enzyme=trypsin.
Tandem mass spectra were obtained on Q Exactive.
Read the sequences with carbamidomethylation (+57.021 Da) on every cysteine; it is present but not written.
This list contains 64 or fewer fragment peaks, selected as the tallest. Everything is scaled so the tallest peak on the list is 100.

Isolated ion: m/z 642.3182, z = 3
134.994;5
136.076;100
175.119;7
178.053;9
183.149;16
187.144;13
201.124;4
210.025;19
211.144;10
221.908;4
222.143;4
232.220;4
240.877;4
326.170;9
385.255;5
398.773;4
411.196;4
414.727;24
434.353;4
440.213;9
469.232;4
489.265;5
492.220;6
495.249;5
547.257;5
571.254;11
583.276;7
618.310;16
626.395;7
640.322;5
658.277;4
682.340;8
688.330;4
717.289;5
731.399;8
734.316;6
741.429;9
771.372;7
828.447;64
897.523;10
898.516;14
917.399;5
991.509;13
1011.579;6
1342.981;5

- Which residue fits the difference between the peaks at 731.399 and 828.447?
  Gap 97.048: proline (P), residue mass 97.053.

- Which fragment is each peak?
  Y immonium = 136.076, internal-PL-CO = 183.149, b2 = 201.124, internal-PL = 211.144, internal-PLD = 326.170, y7 2+ = 414.727, internal-PLDN = 440.213, internal-PLEE = 469.232, y4 = 489.265, internal-PLDNM = 571.254, internal-PLEEN = 583.276, y5 = 618.310, internal-PLEENV = 682.340, y6 = 731.399, internal-PLDNMY = 734.316, b7 = 771.372, y7 = 828.447, b8-NH3 = 917.399, y8 = 991.509

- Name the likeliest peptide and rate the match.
  LSPLDNMYYPLEENVK
Match probability: 99%